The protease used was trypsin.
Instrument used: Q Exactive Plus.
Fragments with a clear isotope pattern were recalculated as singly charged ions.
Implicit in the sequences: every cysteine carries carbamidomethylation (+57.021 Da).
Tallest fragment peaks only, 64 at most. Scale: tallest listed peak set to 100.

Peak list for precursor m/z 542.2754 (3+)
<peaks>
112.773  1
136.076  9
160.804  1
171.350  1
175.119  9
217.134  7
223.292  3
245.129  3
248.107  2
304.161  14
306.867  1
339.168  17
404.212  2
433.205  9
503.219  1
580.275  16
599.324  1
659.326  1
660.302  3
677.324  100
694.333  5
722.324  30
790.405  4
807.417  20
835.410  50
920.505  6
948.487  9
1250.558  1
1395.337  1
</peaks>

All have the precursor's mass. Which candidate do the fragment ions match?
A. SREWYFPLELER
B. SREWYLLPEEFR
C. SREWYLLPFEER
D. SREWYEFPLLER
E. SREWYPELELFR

C - SREWYLLPFEER. Number of matched b and y ions: 3 for A, 8 for B, 10 for C, 3 for D and 2 for E.

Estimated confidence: 0.99
Labelled peaks: Y immonium at 136.076 | y1 at 175.119 | int(PF-28) at 217.134 | int(PF) at 245.129 | y2 at 304.161 | y5^2 at 339.168 | y3 at 433.205 | y4 at 580.275 | y5-17 at 660.302 | y5 at 677.324 | a5 at 694.333 | b5 at 722.324 | y6 at 790.405 | a6 at 807.417 | b6 at 835.410 | b7 at 948.487